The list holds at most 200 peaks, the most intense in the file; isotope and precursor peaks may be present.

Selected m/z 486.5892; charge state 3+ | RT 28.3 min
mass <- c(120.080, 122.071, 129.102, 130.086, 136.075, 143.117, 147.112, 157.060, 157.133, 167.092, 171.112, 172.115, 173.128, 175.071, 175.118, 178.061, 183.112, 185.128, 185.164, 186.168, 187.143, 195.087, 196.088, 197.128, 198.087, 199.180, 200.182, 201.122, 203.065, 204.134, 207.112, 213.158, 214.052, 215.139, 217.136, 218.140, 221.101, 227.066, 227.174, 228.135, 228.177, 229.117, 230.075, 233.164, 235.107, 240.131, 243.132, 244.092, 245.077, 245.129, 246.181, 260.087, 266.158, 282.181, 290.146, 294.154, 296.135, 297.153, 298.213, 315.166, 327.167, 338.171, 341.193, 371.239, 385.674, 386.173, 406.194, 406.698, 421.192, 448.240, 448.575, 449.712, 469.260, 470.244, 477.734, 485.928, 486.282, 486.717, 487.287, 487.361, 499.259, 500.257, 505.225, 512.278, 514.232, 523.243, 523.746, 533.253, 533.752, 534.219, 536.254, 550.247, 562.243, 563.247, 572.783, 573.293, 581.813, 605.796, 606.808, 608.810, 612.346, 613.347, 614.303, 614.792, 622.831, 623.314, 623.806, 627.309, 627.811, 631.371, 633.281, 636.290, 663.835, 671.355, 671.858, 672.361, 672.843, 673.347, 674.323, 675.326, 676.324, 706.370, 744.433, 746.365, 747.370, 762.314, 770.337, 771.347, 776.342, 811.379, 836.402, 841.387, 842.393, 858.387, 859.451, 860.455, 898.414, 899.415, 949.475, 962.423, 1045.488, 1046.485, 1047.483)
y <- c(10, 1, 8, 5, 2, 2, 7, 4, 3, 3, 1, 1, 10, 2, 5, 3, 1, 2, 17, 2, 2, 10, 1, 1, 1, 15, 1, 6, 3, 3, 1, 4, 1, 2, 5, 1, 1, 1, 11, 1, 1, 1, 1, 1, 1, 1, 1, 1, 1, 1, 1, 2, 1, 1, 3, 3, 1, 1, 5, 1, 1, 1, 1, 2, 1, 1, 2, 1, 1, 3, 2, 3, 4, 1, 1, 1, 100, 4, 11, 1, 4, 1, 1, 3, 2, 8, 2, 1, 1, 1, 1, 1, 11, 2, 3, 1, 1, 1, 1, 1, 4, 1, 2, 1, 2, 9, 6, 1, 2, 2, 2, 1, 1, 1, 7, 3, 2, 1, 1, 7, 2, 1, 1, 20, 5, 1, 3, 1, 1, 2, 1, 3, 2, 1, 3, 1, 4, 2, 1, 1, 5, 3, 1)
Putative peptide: IVTVFSHENFHK
Assignment confidence: 99%
Mods: none
Precursor mass error: -0.4 ppm
Share of listed intensity explained: 22%
Bond coverage: 8 of 11
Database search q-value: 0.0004
Protein match: Ubiquitin carboxyl-terminal hydrolase 47 (CELE_T05H10.1, Q22240)
Location: 987-998
Protein's organism: Caenorhabditis elegans
Measured neutral mass: 1456.746 Da
Fragment annotation:
147.112,y(1)
674.323,y(5)
811.379,y(6)
406.194,y(6)++
898.414,y(7)
449.712,y(7)++
1045.488,y(8)
523.243,y(8)++
572.783,y(9)++
623.314,y(10)++
672.843,y(11)++
213.158,b(2)
129.102,y(1)-H2O
130.086,y(1)-NH3
266.158,y(2)-H2O
514.232,y(8)-H2O++
614.303,y(10)-H2O++
614.792,y(10)-NH3++
663.835,y(11)-H2O++
448.240,b(8)-H2O++
185.164,a(2)
120.080,imm(F)
186.168,a(2) iso1
406.698,y(6)++ iso1
523.746,y(8)++ iso1
673.347,y(11)++ iso1
899.415,y(7) iso1
1046.485,y(8) iso1
1047.483,y(8) iso2

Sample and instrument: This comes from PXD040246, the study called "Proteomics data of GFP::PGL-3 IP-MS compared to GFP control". The specimen is from Caenorhabditis elegans. Sample conditions: material: embryos; treatment: heat stress (26 °C); extract: GFP-Trap immunoprecipitation. Proteolysis was carried out with trypsin. For these measurements the instrument was Orbitrap Exploris 480 and fragmentation was done by HCD.